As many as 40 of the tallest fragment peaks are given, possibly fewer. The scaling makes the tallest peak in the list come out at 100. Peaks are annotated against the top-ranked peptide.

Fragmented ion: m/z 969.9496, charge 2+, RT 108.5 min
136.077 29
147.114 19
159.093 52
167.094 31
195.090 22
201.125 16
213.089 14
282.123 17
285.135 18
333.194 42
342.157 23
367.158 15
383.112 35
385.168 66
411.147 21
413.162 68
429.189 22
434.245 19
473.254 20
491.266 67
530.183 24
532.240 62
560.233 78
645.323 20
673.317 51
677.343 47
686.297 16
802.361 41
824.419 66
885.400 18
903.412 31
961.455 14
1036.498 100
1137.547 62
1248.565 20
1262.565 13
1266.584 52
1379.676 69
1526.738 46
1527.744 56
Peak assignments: y(1) 147.114, y(2) 333.194, y(3) 434.245, y(4) 491.266, y(5) 677.343, y(6) 824.419, y(8) 1036.498, y(9) 1137.547, y(10) 1266.584, y(11) 1379.676, y(12) 1526.738, b(4) 413.162, b(5) 560.233, b(6) 673.317, b(7) 802.361, b(8) 903.412, b(11) 1262.565, y(4)-18 473.254, y(10)-18 1248.565, b(8)-18 885.400, a(4) 385.168, a(5) 532.240, a(6) 645.323, GH-28 internal 167.094, GH internal 195.090, PD internal 213.089, SGH internal 282.123, HF internal 285.135, GHF internal 342.157, SGHF internal 429.189, imm W 159.093, y(12) 13C 1527.744
Peptide call: MSGHFLETPDFWGTWK 0.99
Mods: none | Precursor error: +3.9 ppm | Intensity explained: 89% | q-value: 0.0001 | Measured neutral mass: 1937.885 Da | Order taken from the database: M1-H4, P9-D10

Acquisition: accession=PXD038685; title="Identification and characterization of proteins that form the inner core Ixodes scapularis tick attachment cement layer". The study's record names Ixodes scapularis and Oryctolagus cuniculus. Conditions of this sample: extract: urea protein extract, trypsin digest. The proteins were cleaved with trypsin. The measurements were made on Q Exactive HF.